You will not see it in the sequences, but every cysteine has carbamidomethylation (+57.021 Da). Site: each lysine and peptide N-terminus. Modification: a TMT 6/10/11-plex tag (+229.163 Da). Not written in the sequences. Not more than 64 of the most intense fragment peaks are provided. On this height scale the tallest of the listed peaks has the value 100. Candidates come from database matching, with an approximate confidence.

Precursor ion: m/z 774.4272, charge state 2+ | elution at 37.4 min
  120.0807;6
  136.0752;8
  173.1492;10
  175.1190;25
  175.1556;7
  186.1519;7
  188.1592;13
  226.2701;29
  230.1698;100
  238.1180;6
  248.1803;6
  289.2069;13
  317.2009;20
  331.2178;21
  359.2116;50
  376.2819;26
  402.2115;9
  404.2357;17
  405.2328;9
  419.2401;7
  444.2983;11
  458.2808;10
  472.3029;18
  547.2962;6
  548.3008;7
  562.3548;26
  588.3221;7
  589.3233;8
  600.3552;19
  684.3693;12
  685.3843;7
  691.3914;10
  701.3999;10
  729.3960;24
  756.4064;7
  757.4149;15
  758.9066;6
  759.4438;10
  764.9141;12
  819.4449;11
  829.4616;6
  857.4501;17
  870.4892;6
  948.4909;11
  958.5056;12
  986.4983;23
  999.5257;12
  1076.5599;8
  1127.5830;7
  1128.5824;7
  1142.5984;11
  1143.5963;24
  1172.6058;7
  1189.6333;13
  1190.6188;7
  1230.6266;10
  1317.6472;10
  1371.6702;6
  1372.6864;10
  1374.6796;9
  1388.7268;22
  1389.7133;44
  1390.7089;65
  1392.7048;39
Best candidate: ELQEQEWK (prob. 99%)
Calculated mass: 1546.8397 Da
Source protein: Intersectin-2 (ITSN2, Q9NZM3)
Protein positions: 410-417
Protein's organism: Homo sapiens
Observed mass: 1546.840 Da
Annotation: 230.1698 [tag ion], 331.2178 [a1], 359.2116 [b1], 376.2819 [y1], 444.2983 [a2], 472.3029 [b2], 562.3548 [y2], 600.3552 [b3], 691.3914 [y3], 701.3999 [a4], 729.3960 [b4], 819.4449 [y4], 829.4616 [a5], 857.4501 [b5], 948.4909 [y5], 958.5056 [a6], 986.4983 [b6], 1076.5599 [y6], 1172.6058 [y7-17], 1189.6333 [y7]

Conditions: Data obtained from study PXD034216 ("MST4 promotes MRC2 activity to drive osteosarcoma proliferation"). This one is from Homo sapiens. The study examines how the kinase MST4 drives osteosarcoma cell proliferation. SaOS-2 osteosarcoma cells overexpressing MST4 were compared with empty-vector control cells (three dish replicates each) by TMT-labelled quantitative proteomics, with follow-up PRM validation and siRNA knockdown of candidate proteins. Sample details: strain: SaOS-2; material: osteosarcoma cells; tmt mix: MST4 overexpression and empty vector control, three replicates each. The proteins had been digested by trypsin. Instrument used: Orbitrap Fusion. Fragmentation used: HCD.